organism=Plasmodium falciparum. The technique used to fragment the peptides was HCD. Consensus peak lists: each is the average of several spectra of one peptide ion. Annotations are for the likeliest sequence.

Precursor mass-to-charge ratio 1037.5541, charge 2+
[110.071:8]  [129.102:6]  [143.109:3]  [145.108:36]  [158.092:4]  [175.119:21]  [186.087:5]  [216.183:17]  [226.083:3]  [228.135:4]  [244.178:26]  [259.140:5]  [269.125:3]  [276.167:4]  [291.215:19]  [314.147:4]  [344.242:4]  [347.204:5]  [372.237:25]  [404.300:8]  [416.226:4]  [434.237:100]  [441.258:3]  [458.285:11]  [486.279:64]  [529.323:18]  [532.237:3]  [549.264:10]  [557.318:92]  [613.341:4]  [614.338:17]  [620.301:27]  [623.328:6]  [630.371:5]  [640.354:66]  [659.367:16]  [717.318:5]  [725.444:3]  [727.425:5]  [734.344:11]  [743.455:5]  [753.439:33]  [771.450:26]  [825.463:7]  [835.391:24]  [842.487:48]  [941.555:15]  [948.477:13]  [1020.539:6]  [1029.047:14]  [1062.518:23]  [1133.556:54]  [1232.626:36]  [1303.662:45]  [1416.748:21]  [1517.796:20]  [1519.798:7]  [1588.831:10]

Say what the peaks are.
cleaved tag 145.108, y1-NH3 158.092, y1 175.119, internal NA 186.087, a1 216.183, internal NI 228.135, b1 244.178, y2-NH3 259.140, y2 276.167, internal QNA 314.147, a2 344.242, y3 347.204, b2 372.237, y4-H2O 416.226, y4 434.237, a3 458.285, b3 486.279, a4 529.323, y5-NH3 532.237, y5 549.264, b4 557.318, y6 620.301, b5-H2O 640.354, y7-NH3 717.318, y7 734.344, a6 743.455, b6-H2O 753.439, b6 771.450, b7-NH3 825.463, y8 835.391, b7 842.487, b8 941.555, y9 948.477, prec-NH3(2+) 1029.047, y10 1062.518, y11 1133.556, y12 1232.626, y13 1303.662, y14 1416.748, y15 1517.796, y16 1588.831

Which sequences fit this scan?
(+144.10)-VQNATLAVANITNADSATR (prob. 99%)